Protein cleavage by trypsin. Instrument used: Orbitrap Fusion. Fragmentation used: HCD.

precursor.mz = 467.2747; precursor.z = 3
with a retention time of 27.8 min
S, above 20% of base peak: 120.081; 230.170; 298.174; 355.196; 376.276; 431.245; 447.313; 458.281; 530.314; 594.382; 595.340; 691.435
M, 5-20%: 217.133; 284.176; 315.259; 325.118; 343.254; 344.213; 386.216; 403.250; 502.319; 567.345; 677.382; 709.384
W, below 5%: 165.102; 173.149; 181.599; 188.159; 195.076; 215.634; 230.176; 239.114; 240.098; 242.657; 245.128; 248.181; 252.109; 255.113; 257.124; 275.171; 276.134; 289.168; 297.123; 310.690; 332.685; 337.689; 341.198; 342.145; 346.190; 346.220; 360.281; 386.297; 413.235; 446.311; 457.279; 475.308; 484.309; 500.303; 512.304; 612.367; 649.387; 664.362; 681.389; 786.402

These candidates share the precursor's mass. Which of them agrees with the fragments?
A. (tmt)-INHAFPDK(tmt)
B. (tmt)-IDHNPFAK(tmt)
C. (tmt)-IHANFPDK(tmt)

It's B: (tmt)-IDHNPFAK(tmt). Matches (b and y ions) = 2 for A, 11 for B and 2 for C.

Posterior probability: 99%
Assigned peaks:
120.081: F immonium
217.133: int PF-CO
230.170: intact tag
245.128: int PF
252.109: int HN
289.168: b3-H2O²⁺
298.174: b3²⁺
315.259: a1
343.254: b1
346.190: b4-H2O²⁺
346.220: y4²⁺
355.196: b4²⁺
376.276: y1
447.313: y2
458.281: b2
567.345: a3
594.382: y3
595.340: b3
681.389: a4
691.435: y4
709.384: b4